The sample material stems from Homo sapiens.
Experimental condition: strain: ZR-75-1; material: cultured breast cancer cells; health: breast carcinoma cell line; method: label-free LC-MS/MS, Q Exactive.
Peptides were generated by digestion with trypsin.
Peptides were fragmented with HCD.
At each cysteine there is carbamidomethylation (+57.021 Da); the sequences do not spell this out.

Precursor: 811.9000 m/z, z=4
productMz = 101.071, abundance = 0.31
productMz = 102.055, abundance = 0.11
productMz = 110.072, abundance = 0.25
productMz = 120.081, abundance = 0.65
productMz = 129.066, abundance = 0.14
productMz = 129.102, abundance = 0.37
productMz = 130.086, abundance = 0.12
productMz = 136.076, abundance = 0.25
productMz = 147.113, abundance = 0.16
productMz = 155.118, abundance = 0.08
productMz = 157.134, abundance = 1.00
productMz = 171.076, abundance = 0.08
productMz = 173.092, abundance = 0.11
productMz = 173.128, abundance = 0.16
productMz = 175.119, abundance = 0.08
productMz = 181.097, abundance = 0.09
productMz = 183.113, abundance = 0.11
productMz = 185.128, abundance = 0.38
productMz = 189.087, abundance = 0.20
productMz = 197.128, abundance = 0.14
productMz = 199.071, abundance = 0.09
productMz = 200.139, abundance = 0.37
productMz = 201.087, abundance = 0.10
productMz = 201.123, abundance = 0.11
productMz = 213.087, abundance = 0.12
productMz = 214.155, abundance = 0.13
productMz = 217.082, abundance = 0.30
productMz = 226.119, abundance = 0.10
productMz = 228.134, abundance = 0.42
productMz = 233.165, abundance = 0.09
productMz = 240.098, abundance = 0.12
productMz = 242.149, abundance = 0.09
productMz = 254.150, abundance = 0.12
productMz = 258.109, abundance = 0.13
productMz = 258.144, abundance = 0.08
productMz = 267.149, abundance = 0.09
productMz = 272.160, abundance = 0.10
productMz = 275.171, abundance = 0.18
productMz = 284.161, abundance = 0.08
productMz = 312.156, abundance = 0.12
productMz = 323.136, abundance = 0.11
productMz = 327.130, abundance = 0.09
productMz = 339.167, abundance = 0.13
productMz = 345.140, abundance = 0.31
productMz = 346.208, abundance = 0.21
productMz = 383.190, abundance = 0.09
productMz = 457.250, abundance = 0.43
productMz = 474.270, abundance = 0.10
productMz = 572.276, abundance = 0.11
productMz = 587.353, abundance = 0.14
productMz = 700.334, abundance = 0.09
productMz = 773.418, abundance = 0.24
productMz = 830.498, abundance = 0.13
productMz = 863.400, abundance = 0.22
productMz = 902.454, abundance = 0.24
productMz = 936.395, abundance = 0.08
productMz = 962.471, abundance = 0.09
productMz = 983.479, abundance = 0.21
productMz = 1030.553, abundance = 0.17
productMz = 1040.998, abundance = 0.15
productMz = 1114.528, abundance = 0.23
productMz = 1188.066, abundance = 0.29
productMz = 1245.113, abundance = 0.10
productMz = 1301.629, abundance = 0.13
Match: ALSEQINIFFDYSGRDLEDKEGEIQAGAK as its M+1 isotope (80%); or ALSEQ(deam)INIFFDYSGRDLEDKEGEIQAGAK (10%)
Protein's organism: Homo sapiens; Precursor neutral mass: 3243.571 Da (M+1 peak)
Identified fragments (best match):
147.11: y1
275.17: y3
346.21: y4
474.27: y5
587.35: y6
773.42: y8
902.45: y9
1030.55: y10
983.48: y18(2+)
1041.00: y19(2+)
1114.53: y20(2+)
1188.07: y21(2+)
1301.63: y23(2+)
185.13: b2
272.16: b3
129.10: y1-H2O
130.09: y1-NH3
200.14: y2-H2O
201.12: y2-NH3
258.14: y3-NH3
254.15: b3-H2O
383.19: b4-H2O
157.13: a2
129.07: AG internal
189.09: SE-CO internal
199.07: SE-H2O internal
214.16: QI-CO internal
217.08: SE internal
228.13: IN internal
240.10: EQ-H2O internal
242.15: QI internal
258.11: EQ internal
327.13: SEQ-H2O internal
345.14: SEQ internal
101.07: imm(Q)
102.06: imm(E)
120.08: imm(F)
136.08: imm(Y)